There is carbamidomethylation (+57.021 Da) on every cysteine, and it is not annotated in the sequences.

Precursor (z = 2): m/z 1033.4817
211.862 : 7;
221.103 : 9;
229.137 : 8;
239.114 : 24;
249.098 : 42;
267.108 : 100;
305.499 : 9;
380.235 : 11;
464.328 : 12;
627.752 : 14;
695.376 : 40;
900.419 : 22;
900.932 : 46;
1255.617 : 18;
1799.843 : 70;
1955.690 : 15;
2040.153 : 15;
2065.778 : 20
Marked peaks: 695.376 y6; 1255.617 y12; 1799.843 y17; 900.419 y17++; 267.108 b2; 249.098 b2-H2O; 627.752 b12-H2O++; 239.114 a2
Matches:
  HEPLSSCSSDATVSYANLK, 60%
  something else, 40%
Neutral mass: 2064.949 Da

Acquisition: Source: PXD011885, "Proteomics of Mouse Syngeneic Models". The biological source of the sample is Mus musculus. Experimental condition: strain: LLCsr; tumor type: lung cancer; extract: membrane-enriched fraction. Digestion: trypsin. Which instrument and fragmentation? Q Exactive and HCD.